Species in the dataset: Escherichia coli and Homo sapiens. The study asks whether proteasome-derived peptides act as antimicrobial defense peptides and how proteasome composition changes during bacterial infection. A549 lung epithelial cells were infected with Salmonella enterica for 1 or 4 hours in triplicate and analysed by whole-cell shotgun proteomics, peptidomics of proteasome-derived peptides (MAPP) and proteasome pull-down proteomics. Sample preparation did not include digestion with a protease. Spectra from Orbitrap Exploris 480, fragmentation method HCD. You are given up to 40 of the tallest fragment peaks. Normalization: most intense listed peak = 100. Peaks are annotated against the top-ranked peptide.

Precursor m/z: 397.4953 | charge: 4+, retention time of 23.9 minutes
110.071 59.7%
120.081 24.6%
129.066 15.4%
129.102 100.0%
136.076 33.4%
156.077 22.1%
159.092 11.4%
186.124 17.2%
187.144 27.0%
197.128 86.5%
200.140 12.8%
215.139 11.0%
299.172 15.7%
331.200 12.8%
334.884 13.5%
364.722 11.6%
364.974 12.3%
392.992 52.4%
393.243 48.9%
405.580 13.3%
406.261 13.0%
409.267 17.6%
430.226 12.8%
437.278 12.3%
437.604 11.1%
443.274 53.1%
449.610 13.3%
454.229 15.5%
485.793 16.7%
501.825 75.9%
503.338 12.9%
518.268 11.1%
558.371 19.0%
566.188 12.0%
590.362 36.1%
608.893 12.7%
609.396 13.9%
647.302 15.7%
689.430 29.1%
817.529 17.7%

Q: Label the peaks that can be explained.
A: y3-NH3^2+ 200.140, y9^3+ 334.884, precursor-H2O^4+ 392.992, precursor-NH3^4+ 393.243, y11^3+ 406.261, y7^2+ 409.267, b4-H2O 454.229, y9^2+ 501.825, y4 503.338, y10^2+ 558.371, y5 590.362, y11^2+ 608.893, y11^2+ isotope 609.396, y6 689.430, y7 817.529

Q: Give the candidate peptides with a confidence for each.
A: {"QIETIGKKVSSKRI": "firm"}